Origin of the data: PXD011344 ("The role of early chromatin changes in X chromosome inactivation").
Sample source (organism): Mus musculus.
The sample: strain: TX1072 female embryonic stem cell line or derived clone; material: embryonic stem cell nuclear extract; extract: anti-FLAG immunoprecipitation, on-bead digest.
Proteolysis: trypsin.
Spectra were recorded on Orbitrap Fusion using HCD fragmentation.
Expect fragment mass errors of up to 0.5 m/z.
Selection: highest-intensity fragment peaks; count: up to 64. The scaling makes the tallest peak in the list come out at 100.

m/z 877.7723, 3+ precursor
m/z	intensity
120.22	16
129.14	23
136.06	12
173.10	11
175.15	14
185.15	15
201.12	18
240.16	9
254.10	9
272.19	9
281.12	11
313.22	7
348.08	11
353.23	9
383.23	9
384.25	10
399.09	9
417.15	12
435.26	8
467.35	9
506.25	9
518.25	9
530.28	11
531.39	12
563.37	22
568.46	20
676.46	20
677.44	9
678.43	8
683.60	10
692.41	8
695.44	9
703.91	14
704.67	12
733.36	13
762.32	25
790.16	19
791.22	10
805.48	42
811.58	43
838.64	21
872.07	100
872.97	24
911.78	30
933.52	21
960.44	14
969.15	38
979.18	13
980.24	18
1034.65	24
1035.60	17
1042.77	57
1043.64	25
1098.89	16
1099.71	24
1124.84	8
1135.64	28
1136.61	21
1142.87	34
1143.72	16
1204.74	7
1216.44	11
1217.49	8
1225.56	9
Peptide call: EAFSLFDKDGDGTITTKELGTVMR (high, 99%)
Mods: none | Formula: C114H183N29O40S | Bonds covered: 17 of 23 | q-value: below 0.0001 | Observed mass: 2630.295 Da | Order not shown by the fragments: E1-A2, K8-D9, G10-D11, G12-T13, T21-M23
Annotation:
Imm-F	120.22
a2+	173.10
y1+	175.15
b2+	201.12
b4+	435.26
y8++	467.35
y4+	506.25
b5-H2O+	530.28
y5+	563.37
y10++	568.46
y6+	676.46
y6+ isotope	677.44
b13++	692.41
y13++	703.91
y20+++	733.36
y21+++	762.32
y15++	790.16
y7+	805.48
y22+++	811.58
y16-H2O++	838.64
prec-H2O+++	872.07
y17++	911.78
y8+	933.52
y18++	969.15
y9+	1034.65
y9+ isotope	1035.60
y19++	1042.77
y10+	1135.64
y10+ isotope	1136.61
y21++	1142.87
y22++	1216.44
b11+	1225.56